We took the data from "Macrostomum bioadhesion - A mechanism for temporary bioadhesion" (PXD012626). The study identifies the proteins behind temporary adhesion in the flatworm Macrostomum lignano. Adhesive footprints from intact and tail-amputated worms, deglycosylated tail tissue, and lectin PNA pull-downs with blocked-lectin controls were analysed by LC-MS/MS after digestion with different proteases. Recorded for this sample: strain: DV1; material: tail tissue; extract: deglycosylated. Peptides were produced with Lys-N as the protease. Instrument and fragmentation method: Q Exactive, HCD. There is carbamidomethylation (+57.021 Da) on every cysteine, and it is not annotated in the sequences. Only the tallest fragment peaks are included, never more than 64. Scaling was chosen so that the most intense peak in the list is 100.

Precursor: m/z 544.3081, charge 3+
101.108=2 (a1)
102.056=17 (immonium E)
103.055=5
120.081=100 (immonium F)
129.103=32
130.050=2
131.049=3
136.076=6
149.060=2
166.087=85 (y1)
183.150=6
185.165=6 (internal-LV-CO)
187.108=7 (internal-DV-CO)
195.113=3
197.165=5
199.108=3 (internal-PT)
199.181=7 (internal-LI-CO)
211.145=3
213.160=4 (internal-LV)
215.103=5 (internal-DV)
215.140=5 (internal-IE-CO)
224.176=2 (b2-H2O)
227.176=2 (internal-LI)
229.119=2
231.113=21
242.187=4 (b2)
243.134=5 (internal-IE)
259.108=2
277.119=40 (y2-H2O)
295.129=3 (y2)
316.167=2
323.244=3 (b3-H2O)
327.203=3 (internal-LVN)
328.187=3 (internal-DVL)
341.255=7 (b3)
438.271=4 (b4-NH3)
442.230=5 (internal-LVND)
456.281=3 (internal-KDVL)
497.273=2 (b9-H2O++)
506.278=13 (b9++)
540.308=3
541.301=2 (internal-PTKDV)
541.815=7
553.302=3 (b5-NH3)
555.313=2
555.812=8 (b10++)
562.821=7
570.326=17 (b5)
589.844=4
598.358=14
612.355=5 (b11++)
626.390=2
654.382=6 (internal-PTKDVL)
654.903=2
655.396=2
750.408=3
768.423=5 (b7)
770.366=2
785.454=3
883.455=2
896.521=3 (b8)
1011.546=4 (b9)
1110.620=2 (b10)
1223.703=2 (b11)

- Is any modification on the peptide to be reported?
  No.

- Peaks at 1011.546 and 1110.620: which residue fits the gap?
  They sit 99.074 apart, and that matches valine (V) (residue mass 99.068).

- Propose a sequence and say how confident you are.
  KLVNDPTKDVLIEF
Chance of being right: 99%

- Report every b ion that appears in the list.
  b2, b3, b5, b7, b8, b9, b10 and b11.

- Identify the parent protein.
  Uncharacterized protein (BOX15_Mlig005470g1, A0A267GML3), residues 376 to 389 (shared; other genes: 1).

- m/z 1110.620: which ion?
  It is b10 at m/z 1110.620: the first 10 residues (KLVNDPTKDV), charge 1+.

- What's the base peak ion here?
  The identity of the m/z 120.081 peak is immonium F: the immonium ion of phenylalanine.